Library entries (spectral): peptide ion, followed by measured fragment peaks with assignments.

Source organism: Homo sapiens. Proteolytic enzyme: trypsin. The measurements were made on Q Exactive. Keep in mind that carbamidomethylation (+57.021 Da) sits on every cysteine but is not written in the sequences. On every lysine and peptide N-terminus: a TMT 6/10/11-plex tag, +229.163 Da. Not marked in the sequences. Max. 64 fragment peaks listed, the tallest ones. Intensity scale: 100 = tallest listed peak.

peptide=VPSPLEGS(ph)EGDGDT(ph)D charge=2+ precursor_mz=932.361
110.071 11
120.080 18
133.042 6
134.044 9 y1
139.049 9
139.086 6
153.065 6
167.081 12
173.055 6
175.156 6
176.159 8
183.148 13
187.070 7
188.159 6
195.075 8
199.071 12
211.143 7
217.081 38 y2-H3PO4
227.065 8
228.097 7
230.169 100 intact tag
238.081 6
241.081 20
245.076 12
256.091 16
264.133 15
286.102 6
301.243 44 a1
309.118 7
310.102 9
327.128 66
329.237 68 b1
332.108 27 y3-H3PO4
339.128 7
340.186 12 internal-PLE
361.113 7
376.274 58
379.123 64
389.129 12 y4-H3PO4
410.128 6
423.749 11
425.105 5
442.137 25
464.212 5
470.132 22
485.327 9 a3
487.306 6
492.208 8
495.312 9 b3-H2O
505.317 23
513.321 31 b3
543.168 6
652.384 21
673.370 8
695.464 10 a5
723.456 15 b5
749.436 49
786.455 7
825.510 5
846.488 68
852.500 11 b6
853.502 12 b6+i
915.511 14
988.531 5
Certainty: near certain, 99%

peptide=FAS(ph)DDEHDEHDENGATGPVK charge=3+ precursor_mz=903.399
110.071 100 H immonium
159.133 5
169.133 5
176.159 13
181.108 4
188.159 13
218.149 4
221.103 13
230.170 92 intact tag
249.098 17 internal-EH-H2O
253.092 29 internal-HD
267.108 15 internal-EH
349.243 15 a1
364.124 27 internal-DEH-H2O
376.275 65 y1
377.238 26 b1
382.135 24 internal-DEH
420.279 5 a2
448.275 15 b2
471.292 4
475.343 7 y2
479.151 4
493.167 5
497.161 15 internal-DDEH
507.229 6 b7-H3PO4²⁺
517.296 10 b3-H3PO4
564.742 24 b8-H3PO4²⁺
572.396 34 y3
573.747 7
608.193 4
610.365 4
615.268 4 b3
626.204 4
629.264 10 b9-H3PO4²⁺
629.417 53 y4
632.323 22 b4-H3PO4
638.268 4
649.350 4
650.332 11
653.342 4
683.795 6
697.794 5 b10-H3PO4²⁺
730.464 30 y5
747.349 46 b5-H3PO4
752.248 4
755.306 11 b11-H3PO4²⁺
755.807 12 b11-H3PO4²⁺+i
765.360 19
801.502 7 y6
822.956 8
831.961 4
848.396 10
858.522 27 y7
876.391 30 b6-H3PO4
877.840 4
894.402 9
973.549 10
985.455 7
1013.450 7 b7-H3PO4
1102.591 7
1128.478 18 b8-H3PO4
1146.490 5
1217.618 6
1257.521 6 b9-H3PO4
Certainty: near certain, 99%

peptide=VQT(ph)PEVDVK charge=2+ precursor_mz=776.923
110.071 5
111.055 4
147.076 18
153.066 5
159.133 4
175.156 7
176.159 11
181.060 4
188.159 13
195.076 5
223.071 5
227.102 6
230.170 100 intact tag
240.097 11
241.081 19
248.180 6
250.082 7
258.108 7
259.092 4
268.092 7
301.207 5
301.243 24 a1
329.238 32 b1
372.244 11
376.275 32 y1
379.124 5
429.301 4 a2
441.197 7 internal-PEVD
457.297 19 b2
457.332 4 y2-H2O
473.329 8
475.343 39 y2
485.328 12
540.333 51 b3-H3PO4
558.344 7
568.667 6
569.000 5
570.380 6
587.338 8
587.425 4
587.673 13
588.007 9
590.370 14 y3
598.412 6
616.371 4
648.376 4
689.439 8 y4
727.933 15 precursor-H3PO4²⁺
736.938 18
741.369 6
759.380 7
766.426 4 b5-H3PO4
801.943 4
838.423 12
852.495 8
880.504 6
881.006 16
915.533 27 y6
923.553 4
935.480 10
980.518 9 b7-H3PO4
998.544 6
1296.732 4
1297.738 5
Certainty: near certain, 99%

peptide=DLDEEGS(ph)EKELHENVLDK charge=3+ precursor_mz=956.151
110.071 16 H immonium
157.132 6
158.129 6
158.136 7
159.133 7
175.119 17
175.156 11
176.159 13
188.159 17
230.170 100 intact tag
247.196 5
248.180 16
267.109 4
273.212 11
313.244 4
344.249 11
345.196 40 b1
375.234 11
376.275 72 y1
386.272 9
430.285 8 a2
458.281 12 b2
475.310 4
491.302 16 y2
573.307 50 b3
586.333 10
604.385 18 y3
674.359 4 a4
702.348 13 b4
703.454 7 y4
720.381 5
755.380 4
772.396 12
786.891 9 b10-H3PO4²⁺
790.414 4
795.904 4
803.402 4 a5
817.495 16 y5
829.434 7
831.389 9 b5
843.434 8 b11-H3PO4²⁺
877.474 5
886.476 6
888.417 4 b6
889.983 4
897.964 5
898.481 13
898.978 36
907.491 98
911.971 4 b12-H3PO4²⁺
916.496 29
923.489 7 precursor-H3PO4³⁺
923.822 18 precursor-H3PO4³⁺+i
946.536 15 y6
976.489 5 b13-H3PO4²⁺
1033.500 6 b14-H3PO4²⁺
1042.588 20
1083.603 12 y7
1086.473 5 b8-H3PO4
1228.655 7
1297.667 10
1306.170 9
1415.662 4
1428.719 5
Certainty: near certain, 99%